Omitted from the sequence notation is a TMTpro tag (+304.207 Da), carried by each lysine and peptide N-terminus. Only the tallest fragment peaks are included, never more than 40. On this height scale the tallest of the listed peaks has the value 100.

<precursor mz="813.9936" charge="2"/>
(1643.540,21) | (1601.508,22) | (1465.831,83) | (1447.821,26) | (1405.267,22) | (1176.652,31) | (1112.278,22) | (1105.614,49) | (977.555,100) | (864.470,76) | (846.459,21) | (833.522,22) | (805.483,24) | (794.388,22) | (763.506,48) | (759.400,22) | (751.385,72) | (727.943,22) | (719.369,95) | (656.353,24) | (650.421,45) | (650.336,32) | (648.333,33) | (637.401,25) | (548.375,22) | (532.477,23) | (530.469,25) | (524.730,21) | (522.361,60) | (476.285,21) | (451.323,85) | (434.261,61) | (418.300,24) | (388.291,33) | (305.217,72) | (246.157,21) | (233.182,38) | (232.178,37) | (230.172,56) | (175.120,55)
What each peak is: 305.217 is whole tag, 434.261 is b1+, 451.323 is y1+, 522.361 is y2+, 650.336 is b3+, 650.421 is y3+, 751.385 is b4+, 763.506 is y4+, 846.459 is b5-H2O+, 864.470 is b5+, 977.555 is b6+, 1105.614 is b7+, 1176.652 is b8+
Call: ESETLLQAK [fairly high, 90%]
Modifications: only the fixed ones | Elemental formula: C59[13C]14H125N13[15N]4O23 | Theoretical neutral mass: 1625.9485 Da | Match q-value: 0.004 | Source protein: Centriolin (Cntrl, A2AL36) | Species: Mus musculus | Measured neutral mass: 1625.973 Da | Order taken from the database: S2-E3

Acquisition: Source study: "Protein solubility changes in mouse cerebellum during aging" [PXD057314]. The sample comes from Mus musculus. The study examines how protein solubility in mouse cerebellum changes with age, profiling soluble and insoluble (insolubilome) tissue fractions. Samples were pooled in one 18-plex TMT set, and each run is one basic pH reverse phase fraction of that pooled mix. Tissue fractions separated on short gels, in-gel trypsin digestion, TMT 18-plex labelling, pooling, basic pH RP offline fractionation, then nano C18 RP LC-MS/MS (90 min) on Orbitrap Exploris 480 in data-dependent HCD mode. The sample: run type: fraction series; material: cerebellum; fraction: 64. The peptides result from digestion with trypsin. The fragmentation method was HCD, and the measurements were made on Orbitrap Exploris 480.